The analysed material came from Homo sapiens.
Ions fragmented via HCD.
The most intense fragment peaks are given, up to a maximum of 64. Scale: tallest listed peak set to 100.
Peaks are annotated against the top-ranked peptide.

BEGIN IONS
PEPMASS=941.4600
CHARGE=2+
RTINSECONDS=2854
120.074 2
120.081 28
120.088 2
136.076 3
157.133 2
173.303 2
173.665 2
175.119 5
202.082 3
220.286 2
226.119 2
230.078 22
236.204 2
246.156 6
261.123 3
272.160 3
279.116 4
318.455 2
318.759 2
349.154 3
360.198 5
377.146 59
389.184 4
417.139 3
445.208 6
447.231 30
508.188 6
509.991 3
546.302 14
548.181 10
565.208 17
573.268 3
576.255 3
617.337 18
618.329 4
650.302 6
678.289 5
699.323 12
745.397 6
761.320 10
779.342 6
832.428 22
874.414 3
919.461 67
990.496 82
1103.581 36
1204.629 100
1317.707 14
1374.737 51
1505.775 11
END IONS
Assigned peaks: 175.119 (y1), 246.156 (y2), 360.198 (y3), 447.231 (y4), 546.302 (y5), 617.337 (y6), 745.397 (y7), 832.428 (y8), 919.461 (y9), 990.496 (y10), 1103.581 (y11), 1204.629 (y12), 1317.707 (y13), 1374.737 (y14), 1505.775 (y15), 230.078 (b2), 377.146 (b3), 508.188 (b4), 565.208 (b5), 678.289 (b6), 779.342 (b7), 548.181 (b5-17), 874.414 (b8-18), 202.082 (a2), 349.154 (a3), 272.160 (internal-GIT), 279.116 (internal-FM), 120.081 (Imm-F)
Proposed sequence: NDFMGITLASSQAVSNAR
Conf.: almost certain
Calculated monoisotopic mass: 1880.9051 Da | Precursor mass error: +0.2 ppm | Share of listed intensity explained: 88% | Source protein: Glyoxalase domain-containing protein 4 (GLOD4, Q9HC38) | Residues: 99-116 | Stretches of unproven order: N1-D2